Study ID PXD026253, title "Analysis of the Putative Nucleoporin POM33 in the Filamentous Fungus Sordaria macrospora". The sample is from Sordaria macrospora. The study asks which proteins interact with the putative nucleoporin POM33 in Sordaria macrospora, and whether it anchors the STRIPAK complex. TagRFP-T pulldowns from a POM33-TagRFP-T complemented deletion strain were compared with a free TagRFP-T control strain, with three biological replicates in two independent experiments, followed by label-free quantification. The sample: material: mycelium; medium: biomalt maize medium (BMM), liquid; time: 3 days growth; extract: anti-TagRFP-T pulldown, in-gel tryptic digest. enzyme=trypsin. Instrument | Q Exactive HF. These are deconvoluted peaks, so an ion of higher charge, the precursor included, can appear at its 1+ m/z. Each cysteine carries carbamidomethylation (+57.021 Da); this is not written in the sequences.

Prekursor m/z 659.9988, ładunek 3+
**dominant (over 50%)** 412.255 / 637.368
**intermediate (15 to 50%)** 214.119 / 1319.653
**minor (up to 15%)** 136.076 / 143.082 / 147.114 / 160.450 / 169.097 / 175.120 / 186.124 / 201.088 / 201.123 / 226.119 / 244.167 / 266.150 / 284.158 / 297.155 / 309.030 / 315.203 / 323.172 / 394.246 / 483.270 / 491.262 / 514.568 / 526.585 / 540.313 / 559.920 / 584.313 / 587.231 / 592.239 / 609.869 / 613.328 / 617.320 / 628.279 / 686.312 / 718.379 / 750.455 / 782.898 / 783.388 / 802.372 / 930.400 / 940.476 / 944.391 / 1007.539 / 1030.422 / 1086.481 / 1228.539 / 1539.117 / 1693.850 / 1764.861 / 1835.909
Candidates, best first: {"AAAAEEGEGGKDAALPGAPPAK": "99%"}
Mods: none; Molecular formula: C84H136N24O31; Error: -2.9 ppm; Backbone bonds with an ion: 13 of 21; Observed mass: 1976.975 Da; Residues the ladder does not order: G7-K11, G17-A18, P20-A21
Ion assignments: {"y1": 147.11, "y3": 315.20, "y4": 412.26, "y6": 540.31, "y7": 637.37, "y8": 750.46, "y11": 1007.54, "y16²⁺": 718.38, "y17²⁺": 782.90, "y18": 1693.85, "y19": 1764.86, "y20": 1835.91, "b2": 143.08, "b3": 214.12, "b12": 1086.48, "b14": 1228.54, "y2-NH3": 201.12, "y4-H2O": 394.25, "a3": 186.12, "int. AP": 169.10, "int. AE": 201.09, "int. PGA": 226.12, "int. APP": 266.15, "int. PGAP": 323.17, "int. PGAPPA": 491.26}